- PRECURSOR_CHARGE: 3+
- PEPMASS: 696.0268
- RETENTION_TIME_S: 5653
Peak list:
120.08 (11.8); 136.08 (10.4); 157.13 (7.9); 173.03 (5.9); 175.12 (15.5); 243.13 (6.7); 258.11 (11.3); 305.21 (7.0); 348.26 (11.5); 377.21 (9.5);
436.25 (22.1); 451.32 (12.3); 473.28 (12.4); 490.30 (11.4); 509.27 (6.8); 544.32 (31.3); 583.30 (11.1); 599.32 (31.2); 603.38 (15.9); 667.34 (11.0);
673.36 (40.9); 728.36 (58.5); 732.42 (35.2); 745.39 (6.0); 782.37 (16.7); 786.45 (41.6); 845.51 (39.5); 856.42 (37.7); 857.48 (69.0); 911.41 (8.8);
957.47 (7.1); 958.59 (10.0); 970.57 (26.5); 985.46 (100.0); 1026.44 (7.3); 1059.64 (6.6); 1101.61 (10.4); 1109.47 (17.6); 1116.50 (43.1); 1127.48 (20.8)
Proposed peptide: [TMTpro]-MYEQEMIAIEAAINR (0.99)
Elemental formula: C84[13C]7H149N21[15N]2O28S2
Theoretical neutral mass: 2085.0559 Da
Intensity explained: 67%
Backbone bonds with an ion: 12 of 14
Protein: Phosphatidylinositol 4,5-bisphosphate 3-kinase catalytic subunit beta isoform (Pik3cb, Q9Z1L0)
Protein positions: 292-306
Protein's organism: Rattus norvegicus
Precursor neutral mass: 2085.059 Da
Fragment matches: 175.12: y1 | 473.28: y4 | 544.32: y5 | 673.36: y6 | 786.45: y7 | 857.48: y8 | 970.57: y9 | 1101.61: y10 | 436.25: b1 | 599.32: b2 | 728.36: b3 | 856.42: b4 | 985.46: b5 | 1116.50: b6 | 957.47: a5 | 243.13: int IE | 258.11: int EQ | 136.08: immonium Y | 305.21: cleaved tag

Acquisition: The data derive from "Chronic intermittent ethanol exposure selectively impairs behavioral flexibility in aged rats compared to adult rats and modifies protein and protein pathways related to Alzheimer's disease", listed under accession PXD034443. Material from Rattus norvegicus was analysed. The sample: material: hippocampus; time: aged (70 weeks old at start); tmt mix: ethanol gavage and water gavage rats; fraction: 20. Digestion was done with trypsin. Source instrument: Q Exactive HF.